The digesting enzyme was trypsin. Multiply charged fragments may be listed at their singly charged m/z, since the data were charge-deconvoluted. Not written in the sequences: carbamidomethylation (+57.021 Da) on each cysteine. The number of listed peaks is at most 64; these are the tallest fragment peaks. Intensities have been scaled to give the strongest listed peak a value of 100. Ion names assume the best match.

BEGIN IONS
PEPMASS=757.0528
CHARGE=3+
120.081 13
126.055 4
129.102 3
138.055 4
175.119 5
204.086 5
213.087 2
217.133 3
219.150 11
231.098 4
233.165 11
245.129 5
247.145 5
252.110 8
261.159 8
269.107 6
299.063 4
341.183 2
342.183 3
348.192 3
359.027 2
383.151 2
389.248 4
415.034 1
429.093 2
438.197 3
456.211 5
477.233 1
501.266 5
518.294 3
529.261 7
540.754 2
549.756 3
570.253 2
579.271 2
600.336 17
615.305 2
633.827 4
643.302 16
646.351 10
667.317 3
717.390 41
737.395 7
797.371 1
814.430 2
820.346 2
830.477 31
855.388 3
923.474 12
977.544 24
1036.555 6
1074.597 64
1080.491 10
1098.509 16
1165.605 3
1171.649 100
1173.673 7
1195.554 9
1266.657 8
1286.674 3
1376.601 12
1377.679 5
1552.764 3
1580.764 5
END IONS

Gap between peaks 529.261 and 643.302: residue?
It works out to 114.041, which fits asparagine (N) (residue mass 114.043).

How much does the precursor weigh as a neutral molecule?
2268.137 Da; that is (m/z − 1.00728) times 3.

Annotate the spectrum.
175.119 y1, 389.248 y3, 518.294 y4, 646.351 y5, 717.390 y6, 830.477 y7, 977.544 y8, 1074.597 y9, 1171.649 y10, 1286.674 y11, 261.159 b2, 529.261 b4, 643.302 b5, 855.388 b7, 1098.509 b9, 549.756 b9^2, 1195.554 b10, 1552.764 b13, 501.266 y4-NH3, 1080.491 b9-H2O, 540.754 b9-H2O^2, 233.165 a2, 615.305 a5, 213.087 internal PD, 217.133 internal PF-CO, 231.098 internal ET, 245.129 internal PF, 252.110 internal HN, 269.107 internal MH, 341.183 internal PDK, 342.183 internal PPF, 383.151 internal MHN, 456.211 internal PDKD, 120.081 imm(F)

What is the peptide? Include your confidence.
FLMHNPDKDPPFIAQETLR
Confidence: 99%

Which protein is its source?
Polymerase delta-interacting protein 2 isoform X1 (LOC113503042, A0A7E5WJX5, Trichoplusia ni), residues 190 to 208.

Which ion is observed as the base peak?
The ion y10 gives the peak at m/z 1171.649; it corresponds to the last 10 residues (PPFIAQETLR), charge 1+.

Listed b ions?
b2, b4, b5, b7, b9, b10 and b13.